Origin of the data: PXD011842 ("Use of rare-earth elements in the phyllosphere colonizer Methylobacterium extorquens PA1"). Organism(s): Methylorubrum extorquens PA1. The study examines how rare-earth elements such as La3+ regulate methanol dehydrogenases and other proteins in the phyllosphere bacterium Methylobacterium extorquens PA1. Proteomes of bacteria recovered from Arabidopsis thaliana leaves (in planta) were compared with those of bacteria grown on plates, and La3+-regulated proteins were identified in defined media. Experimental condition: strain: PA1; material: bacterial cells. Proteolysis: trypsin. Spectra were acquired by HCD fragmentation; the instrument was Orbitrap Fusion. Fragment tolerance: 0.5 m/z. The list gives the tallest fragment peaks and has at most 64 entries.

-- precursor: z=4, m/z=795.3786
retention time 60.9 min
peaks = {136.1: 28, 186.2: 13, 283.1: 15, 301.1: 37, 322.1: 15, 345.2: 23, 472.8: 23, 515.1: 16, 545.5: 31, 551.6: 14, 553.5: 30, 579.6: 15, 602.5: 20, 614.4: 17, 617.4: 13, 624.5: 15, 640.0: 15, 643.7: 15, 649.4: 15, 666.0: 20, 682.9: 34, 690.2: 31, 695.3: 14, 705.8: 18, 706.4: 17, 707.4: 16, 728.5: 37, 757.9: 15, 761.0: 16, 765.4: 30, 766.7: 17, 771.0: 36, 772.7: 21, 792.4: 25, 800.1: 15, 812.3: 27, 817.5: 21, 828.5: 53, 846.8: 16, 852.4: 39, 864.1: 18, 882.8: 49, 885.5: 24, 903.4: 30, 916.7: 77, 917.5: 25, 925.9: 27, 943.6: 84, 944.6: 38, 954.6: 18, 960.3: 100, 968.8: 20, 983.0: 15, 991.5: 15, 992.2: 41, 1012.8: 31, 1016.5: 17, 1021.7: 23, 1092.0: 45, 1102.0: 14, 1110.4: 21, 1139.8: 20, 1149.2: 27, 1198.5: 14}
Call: DGQMTYSVDGTGPNRHINYEPSTLAEGLR
Probability correct: 99%
Mods: none
Calculated monoisotopic mass: 3177.4785 Da
Error: +2.1 ppm
Intensity explained: 41%
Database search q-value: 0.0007
Protein match: Catalase (katA, A0A1S1NVM4)
Location: 376-404
Protein's organism: Methylorubrum extorquens
Measured neutral mass: 3177.485 Da
What each peak is: 136.1 imm. Y; 283.1 b3-H2O; 301.1 b3; 345.2 y3; 545.5 y5; 728.5 y20+++; 765.4 b7-H2O; 766.7 y21+++; 828.5 y23+++ or y8-H2O; 846.8 y8; 916.7 y25+++; 943.6 y9; 944.6 y9 isotope; 960.3 y26+++; 1012.8 y18++; 1092.0 y20++; 1149.2 y21++